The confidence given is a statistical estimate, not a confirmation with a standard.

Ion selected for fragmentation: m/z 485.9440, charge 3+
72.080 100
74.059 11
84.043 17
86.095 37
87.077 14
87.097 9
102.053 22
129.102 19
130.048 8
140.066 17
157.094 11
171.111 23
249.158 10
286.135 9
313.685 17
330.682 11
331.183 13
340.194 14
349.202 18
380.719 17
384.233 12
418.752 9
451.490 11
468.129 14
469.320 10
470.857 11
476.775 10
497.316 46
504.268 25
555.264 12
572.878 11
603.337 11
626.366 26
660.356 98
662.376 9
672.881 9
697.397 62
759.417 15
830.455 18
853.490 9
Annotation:
mz,ion
74.059,y1++
504.268,y4
603.337,y5
660.356,y6
330.682,y6++
759.417,y7
830.455,y8
384.233,b3
497.316,b4
249.158,b4++
626.366,b5
313.685,b5++
697.397,b6
349.202,b6++
853.490,b8
476.775,b9++
129.102,y1-H2O
340.194,b6-H2O++
469.320,a4
171.111,int(AV)
72.080,Imm-V
84.043,Imm-E-H2O
86.095,Imm-L/I
102.053,Imm-E
87.097,Imm-L/I 13C
ID: RLNLEAVGVELDK
Posterior probability: 0.99
Formula: C63H110N18O21 | Precursor error: +0.6 ppm | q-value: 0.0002 | Neutral mass: 1454.810 Da | Residues the ladder does not order: R1-N3, E10-D12

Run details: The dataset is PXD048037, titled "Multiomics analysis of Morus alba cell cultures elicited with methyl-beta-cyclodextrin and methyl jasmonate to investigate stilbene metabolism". The material is from Morus alba. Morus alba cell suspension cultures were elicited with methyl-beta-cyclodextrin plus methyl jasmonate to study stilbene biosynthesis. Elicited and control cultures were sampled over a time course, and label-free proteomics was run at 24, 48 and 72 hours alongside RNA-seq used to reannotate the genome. The sample: material: suspension culture cells; extract: total protein, phenol extraction, tryptic digest. The proteins had been digested by trypsin. Instrument = 6550 iFunnel Q-TOF LC/MS; fragmentation = CID.